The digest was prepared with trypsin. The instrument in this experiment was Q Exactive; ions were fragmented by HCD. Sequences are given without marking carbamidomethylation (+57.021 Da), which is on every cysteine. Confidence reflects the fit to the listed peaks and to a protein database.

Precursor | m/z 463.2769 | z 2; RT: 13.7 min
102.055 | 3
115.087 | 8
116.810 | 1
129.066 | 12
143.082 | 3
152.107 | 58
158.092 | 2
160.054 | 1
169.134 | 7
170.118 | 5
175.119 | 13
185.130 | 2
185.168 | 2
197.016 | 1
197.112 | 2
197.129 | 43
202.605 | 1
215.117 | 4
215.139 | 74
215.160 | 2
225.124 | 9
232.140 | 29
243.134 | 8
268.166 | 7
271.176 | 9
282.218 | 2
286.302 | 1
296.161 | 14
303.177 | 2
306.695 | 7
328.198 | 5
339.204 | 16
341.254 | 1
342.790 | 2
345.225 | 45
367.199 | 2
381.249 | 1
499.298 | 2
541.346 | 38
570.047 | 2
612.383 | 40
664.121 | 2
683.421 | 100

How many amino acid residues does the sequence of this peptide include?
8 residues long.

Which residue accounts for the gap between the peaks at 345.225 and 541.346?
That is a gap of 196.121, so it matches lysine (K) with crotonylation (residue mass 196.121).

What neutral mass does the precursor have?
Multiplying (m/z − 1.00728) by 2 gives a neutral mass of 924.539 Da.

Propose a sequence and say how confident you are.
EIAAK[Crotonyl]LGR (confidence 99%)

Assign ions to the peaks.
102.055 (a1); 115.087 (internal AA-CO); 143.082 (internal AA); 158.092 (y1-NH3); 175.119 (y1); 185.130 (internal IA); 215.117 (y2-NH3); 215.139 (a2); 225.124 (b2-H2O); 232.140 (y2); 243.134 (b2); 268.166 (internal AK[Crotonyl]); 271.176 (y4++); 296.161 (b3-H2O); 306.695 (y5++); 328.198 (y3-NH3); 339.204 (internal AAK[Crotonyl]); 345.225 (y3); 367.199 (b4-H2O); 381.249 (internal AK[Crotonyl]L); 541.346 (y4); 612.383 (y5); 683.421 (y6)

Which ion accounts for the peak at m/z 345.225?
m/z 345.225 is labelled y3, which refers to the last 3 residues (LGR), charge 1+.

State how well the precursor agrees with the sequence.
The theoretical value, m/z 463.2769, yields a relative error of 0.0 ppm.